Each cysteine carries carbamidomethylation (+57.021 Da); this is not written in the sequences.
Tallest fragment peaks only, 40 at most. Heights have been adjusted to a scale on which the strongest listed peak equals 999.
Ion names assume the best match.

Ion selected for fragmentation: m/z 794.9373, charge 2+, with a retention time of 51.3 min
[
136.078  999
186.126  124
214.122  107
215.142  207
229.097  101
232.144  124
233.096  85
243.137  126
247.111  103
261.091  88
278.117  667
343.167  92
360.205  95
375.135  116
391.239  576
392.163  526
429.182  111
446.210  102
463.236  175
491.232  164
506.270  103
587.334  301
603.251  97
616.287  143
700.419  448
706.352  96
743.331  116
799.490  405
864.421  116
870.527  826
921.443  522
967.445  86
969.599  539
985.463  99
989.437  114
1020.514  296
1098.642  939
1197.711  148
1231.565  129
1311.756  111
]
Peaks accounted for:
232.144  y2 +GR
360.205  y3 +Q
587.334  y5 +NL
700.419  y6 +I
799.490  y7 +V
870.527  y8 +A
969.599  y9 +V
1098.642  y10 +E
1197.711  y11 +V
1311.756  y12 +N
278.117  b2 +YN
392.163  b3 +N
491.232  b4 +V
261.091  b2-NH3
375.135  b3-NH3
603.251  b5-NH3
463.236  a4
186.126  int NV-CO
214.122  int NV
229.097  int NN
343.167  int NVE
136.078  imm. Y
Possible identities: {"YNNVEVAVINLQGR": "very strong, 99%"}
Modified residues: none
Formula: C69H113N21O22
Intensity explained: 70%
Cleavages seen: 10 of 13
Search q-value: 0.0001
Order not shown by the fragments: Y1-N2, N10-L11, G13-R14
Further peaks fit a co-eluting peptide: ELPKGDDETYTIVGSAEADPFK, 3+, precursor 794.73. Ions: b2 243.137, y3 391.239, y4 506.270, y6 706.352, y8 864.421, y9 921.443, b9 985.463, y10 1020.514

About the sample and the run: The sample: material: bacterial cells; medium: meat simulation medium; time: exponential growth phase. Proteolytic enzyme: trypsin. Mass spectrometer: Q Exactive HF-X. Fragmentation method: HCD.